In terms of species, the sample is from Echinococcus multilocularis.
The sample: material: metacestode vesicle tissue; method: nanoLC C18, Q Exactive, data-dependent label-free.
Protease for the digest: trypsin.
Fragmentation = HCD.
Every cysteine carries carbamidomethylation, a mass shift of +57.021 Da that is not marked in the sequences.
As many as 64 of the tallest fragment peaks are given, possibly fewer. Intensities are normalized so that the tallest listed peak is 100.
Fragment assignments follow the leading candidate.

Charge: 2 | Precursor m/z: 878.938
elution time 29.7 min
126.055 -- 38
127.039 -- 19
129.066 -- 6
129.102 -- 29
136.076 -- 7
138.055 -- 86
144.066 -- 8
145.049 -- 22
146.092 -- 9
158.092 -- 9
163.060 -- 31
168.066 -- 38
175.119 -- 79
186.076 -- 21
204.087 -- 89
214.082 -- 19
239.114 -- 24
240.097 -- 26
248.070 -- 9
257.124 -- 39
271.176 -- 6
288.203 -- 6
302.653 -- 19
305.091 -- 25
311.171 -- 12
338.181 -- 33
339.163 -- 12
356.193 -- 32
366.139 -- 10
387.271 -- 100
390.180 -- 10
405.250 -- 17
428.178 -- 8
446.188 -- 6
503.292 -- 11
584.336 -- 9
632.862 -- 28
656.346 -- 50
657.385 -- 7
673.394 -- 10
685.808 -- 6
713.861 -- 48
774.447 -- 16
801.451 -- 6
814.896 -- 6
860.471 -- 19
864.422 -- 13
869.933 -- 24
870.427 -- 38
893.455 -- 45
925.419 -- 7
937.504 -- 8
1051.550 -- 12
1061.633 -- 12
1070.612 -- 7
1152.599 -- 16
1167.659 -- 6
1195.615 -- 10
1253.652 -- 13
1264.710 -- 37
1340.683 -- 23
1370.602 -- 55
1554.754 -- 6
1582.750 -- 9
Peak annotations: 175.119 -> y1 +R | 288.203 -> y2 +L | 387.271 -> y3 +V | 893.455 -> y7 | 656.346 -> y10²⁺ +VYR | 713.861 -> y11²⁺ +D | 814.896 -> y13²⁺ +SD | 446.188 -> b4 | 864.422 -> b7 +VYR | 1370.602 -> b11 | 685.808 -> b11²⁺ | 1582.750 -> b13 +VL | 158.092 -> y1-NH3 | 271.176 -> y2-NH3 | 428.178 -> b4-H2O | 1554.754 -> a13 | 869.933 -> p-H2O²⁺ | 870.427 -> p-NH3²⁺ | 136.076 -> immonium Y
Proposed peptide: KSDDVYRPYMDVLR [confident, 99%]
Modifications: none
Molecular formula: C77H121N21O24S
Calculated mass: 1755.8614 Da
Explained intensity: 36%
Backbone bonds with an ion: 7 of 13
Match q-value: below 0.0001
Neutral mass: 1755.861 Da
Residues the ladder does not order: S2-D3, V5-R7, P8-D11
Likely interfering peptide: SCGLSTTNYTAVNLTR, charge 2, m/z 879.43; its peaks: 248.070 -> b2 | 305.091 -> b3 | 503.292 -> y4 | 774.447 -> y7 | 937.504 -> y8 | 1051.550 -> y9 | 1152.599 -> y10 | 1253.652 -> y11 | 1340.683 -> y12